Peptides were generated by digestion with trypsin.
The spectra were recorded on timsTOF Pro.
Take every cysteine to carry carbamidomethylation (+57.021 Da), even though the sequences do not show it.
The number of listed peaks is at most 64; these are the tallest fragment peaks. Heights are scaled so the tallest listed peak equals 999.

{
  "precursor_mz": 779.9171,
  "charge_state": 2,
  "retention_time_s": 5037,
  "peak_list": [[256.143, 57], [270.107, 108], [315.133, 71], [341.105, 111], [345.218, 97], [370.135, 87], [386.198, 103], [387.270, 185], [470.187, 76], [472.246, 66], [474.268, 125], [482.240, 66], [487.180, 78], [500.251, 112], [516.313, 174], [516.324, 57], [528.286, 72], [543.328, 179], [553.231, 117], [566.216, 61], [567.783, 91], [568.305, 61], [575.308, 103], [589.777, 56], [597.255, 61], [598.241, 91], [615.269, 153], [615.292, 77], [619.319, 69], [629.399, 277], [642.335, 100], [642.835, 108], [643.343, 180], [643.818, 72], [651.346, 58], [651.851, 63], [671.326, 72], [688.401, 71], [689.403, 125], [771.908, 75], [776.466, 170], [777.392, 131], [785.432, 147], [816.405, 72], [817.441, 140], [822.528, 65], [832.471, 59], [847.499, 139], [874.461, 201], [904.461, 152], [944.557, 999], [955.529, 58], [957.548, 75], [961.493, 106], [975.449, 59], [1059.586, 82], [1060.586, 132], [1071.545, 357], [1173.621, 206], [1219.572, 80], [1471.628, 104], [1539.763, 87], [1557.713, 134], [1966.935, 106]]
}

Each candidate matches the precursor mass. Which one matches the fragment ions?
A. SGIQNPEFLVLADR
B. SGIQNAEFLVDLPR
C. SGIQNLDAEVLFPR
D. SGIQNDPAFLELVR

Option: D; peptide: SGIQNDPAFLELVR.

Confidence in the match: high
Assignments: 386.20: b4 | 387.27: y3 | 482.24: b5-H2O | 500.25: b5 | 516.31: y4 | 597.26: b6-H2O | 598.24: b6-NH3 | 615.27: b6 | 629.40: y5 | 642.34: y11-H2O 2+ | 642.84: y11-NH3 2+ | 651.35: y11 2+ | 651.85: y11 2+ isotope | 776.47: y6 | 847.50: y7 | 944.56: y8 | 1059.59: y9 | 1173.62: y10